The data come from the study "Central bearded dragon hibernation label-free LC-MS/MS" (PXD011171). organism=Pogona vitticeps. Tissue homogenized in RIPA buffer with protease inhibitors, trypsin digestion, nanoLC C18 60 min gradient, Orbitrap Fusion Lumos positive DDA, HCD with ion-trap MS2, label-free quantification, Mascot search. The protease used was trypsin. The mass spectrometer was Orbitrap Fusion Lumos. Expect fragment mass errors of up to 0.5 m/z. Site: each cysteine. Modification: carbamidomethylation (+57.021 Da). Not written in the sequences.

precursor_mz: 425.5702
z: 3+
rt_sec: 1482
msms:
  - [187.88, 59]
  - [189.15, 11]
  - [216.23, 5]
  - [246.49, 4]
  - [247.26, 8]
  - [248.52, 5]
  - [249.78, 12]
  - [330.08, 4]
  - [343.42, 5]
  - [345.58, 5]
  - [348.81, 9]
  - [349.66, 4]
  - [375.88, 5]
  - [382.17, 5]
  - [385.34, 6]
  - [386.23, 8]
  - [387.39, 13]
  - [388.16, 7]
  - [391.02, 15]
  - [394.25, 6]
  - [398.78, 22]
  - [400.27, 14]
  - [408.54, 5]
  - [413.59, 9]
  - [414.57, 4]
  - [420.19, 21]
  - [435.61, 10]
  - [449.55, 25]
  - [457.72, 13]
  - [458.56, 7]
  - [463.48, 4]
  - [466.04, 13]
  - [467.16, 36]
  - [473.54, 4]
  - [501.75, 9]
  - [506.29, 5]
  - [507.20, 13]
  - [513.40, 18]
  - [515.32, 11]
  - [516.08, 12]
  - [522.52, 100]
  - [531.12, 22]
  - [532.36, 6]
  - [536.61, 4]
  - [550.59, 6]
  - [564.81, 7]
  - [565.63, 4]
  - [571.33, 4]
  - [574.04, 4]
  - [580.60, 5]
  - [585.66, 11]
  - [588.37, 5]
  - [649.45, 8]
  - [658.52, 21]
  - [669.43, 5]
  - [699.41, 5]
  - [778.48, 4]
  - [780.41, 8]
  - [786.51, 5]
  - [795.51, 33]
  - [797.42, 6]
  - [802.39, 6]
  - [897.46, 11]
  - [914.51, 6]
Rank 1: DVQHHGQKVVK (confidence 99%)
Formula: C55H91N19O16; Calculated monoisotopic mass: 1273.6891 Da; Precursor error: -0.3 ppm; Backbone bonds with an ion: 9 of 10; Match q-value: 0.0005; Precursor neutral mass: 1273.689 Da
Fragment matches: 467.16 y8++; 795.51 y7; 531.12 y9++; 658.52 y6; 387.39 y10+++; 466.04 b8++; 515.32 b9++; 564.81 b10++; 802.39 b7; 580.60 y10++; 473.54 y4